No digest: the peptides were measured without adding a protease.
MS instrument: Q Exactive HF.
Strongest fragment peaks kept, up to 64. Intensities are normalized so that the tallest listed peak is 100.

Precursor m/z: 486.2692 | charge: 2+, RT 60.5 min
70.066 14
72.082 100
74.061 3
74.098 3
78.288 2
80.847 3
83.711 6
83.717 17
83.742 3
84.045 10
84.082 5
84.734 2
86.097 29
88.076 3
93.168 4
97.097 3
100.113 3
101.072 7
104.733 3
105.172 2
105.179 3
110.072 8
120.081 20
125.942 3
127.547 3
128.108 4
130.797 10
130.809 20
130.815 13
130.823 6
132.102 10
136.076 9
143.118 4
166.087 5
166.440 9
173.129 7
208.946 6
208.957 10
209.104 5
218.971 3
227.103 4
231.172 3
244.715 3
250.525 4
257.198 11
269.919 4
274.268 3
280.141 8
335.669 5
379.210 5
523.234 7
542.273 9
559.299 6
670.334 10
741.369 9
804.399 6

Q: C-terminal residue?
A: Leucine or isoleucine, written L/I.

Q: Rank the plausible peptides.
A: AHAVYQAVL
Match confidence: 99%
Lower-ranked matches: none found

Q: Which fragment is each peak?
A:
imm(V)	72.08
imm(L/I)	86.10
imm(Q-NH3)	84.05
b6	670.33
y1	132.10
b5	542.27
b7	741.37
imm(Y)	136.08
b3	280.14
imm(H)	110.07
imm(Q)	101.07
b2	209.10
b6 2+	335.67
b4	379.21
y2	231.17

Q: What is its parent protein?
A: Serine/threonine-protein kinase SMG1 (SMG1, Q96Q15), residues 545 to 553.

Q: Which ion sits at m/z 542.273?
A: At m/z 542.273: b5, corresponding to the first 5 residues (AHAVY), charge 1+.

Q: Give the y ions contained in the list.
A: y1 and y2.